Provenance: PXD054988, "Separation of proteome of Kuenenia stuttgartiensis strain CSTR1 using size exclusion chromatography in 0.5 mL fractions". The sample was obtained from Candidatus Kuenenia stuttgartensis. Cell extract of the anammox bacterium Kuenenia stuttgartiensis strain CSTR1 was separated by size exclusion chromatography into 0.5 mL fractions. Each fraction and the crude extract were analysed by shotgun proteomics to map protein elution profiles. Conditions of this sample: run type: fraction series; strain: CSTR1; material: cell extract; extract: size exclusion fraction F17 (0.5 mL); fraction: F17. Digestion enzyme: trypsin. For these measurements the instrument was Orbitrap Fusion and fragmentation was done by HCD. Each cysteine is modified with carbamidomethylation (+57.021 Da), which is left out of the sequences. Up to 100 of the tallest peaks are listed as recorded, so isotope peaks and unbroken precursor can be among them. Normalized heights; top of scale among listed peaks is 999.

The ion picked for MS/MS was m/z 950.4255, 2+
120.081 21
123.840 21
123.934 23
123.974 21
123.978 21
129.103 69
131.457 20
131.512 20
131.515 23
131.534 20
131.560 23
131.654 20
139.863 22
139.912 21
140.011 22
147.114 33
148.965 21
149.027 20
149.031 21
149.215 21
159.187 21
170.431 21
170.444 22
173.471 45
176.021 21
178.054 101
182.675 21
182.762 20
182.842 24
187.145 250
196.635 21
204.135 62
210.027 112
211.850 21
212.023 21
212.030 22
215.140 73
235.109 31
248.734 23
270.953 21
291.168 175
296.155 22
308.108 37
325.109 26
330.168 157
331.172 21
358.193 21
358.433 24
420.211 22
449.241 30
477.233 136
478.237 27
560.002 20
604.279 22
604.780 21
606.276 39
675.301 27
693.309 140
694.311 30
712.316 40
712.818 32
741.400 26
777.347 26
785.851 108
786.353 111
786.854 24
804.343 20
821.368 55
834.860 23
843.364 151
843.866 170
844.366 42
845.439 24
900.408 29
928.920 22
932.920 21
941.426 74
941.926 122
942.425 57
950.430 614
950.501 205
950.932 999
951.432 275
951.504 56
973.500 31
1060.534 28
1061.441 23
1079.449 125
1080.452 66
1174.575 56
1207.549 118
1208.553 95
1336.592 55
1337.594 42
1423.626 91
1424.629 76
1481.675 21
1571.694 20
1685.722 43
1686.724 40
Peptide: TIDFSEKEEQSEGESGK - 0.99
Modified residues: none; Elemental formula: C78H122N20O35; Calculated mass: 1898.8381 Da; Mass error: -0.9 ppm; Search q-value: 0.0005; Neutral mass: 1898.836 Da; Order taken from the database: T1-I2
Peak assignments: parent++ iso1 at 950.932, parent++ at 950.430, parent++ iso2 at 951.432, a2 at 187.145, y3 at 291.168, y15++ iso1 at 843.866, b3 at 330.168, y15++ at 843.364, b6 at 693.309, b4 at 477.233, y10 at 1079.449, parent-NH3++ at 941.926, b10 at 1207.549, y14++ iso1 at 786.353, y14++ at 785.851, b10 iso1 at 1208.553, b12 at 1423.626, b12 iso1 at 1424.629, parent-H2O++ at 941.426, b2 at 215.140, y1-H2O at 129.103, y10 iso1 at 1080.452, y2 at 204.135, parent-NH3++ iso1 at 942.425, y8 at 821.368, y12 at 1336.592, y15 at 1685.722, y12 iso1 at 1337.594, y15++ iso2 at 844.366, y15 iso1 at 1686.724, b12++ at 712.316, y6 at 606.276, y1 at 147.114, b12++ iso1 at 712.818, int. FS at 235.109, a4 at 449.241, b6 iso1 at 694.311, b4 iso1 at 478.237, b6-H2O at 675.301, y14++ iso2 at 786.854, y10-H2O at 1061.441, b10++ at 604.279, y4 at 420.211, b10++ iso1 at 604.780, b3 iso1 at 331.172, immonium F at 120.081, y8-NH3 at 804.343